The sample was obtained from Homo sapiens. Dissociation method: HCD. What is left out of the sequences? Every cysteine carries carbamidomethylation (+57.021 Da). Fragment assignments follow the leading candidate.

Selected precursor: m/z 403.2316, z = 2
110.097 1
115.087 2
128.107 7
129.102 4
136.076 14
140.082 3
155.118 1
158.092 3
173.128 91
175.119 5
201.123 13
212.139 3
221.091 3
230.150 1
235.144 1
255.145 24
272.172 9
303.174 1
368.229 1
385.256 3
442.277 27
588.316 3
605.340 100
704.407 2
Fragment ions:
- 175.119: y1 +R
- 272.172: y2 +P
- 385.256: y3 +L
- 442.277: y4 +G
- 605.340: y5 +Y
- 303.174: y5²⁺
- 704.407: y6 +V
- 201.123: b2 +TV
- 158.092: y1-NH3
- 255.145: y2-NH3
- 368.229: y3-NH3
- 588.316: y5-NH3
- 173.128: a2
- 221.091: internal YG
- 136.076: imm(Y)
First choice: TVYGLPR, 0.99
Modifications: none | Formula: C37H60N10O10 | Monoisotopic mass: 804.4494 Da | Precursor neutral mass: 804.449 Da | Order not fixed by the main ion series: none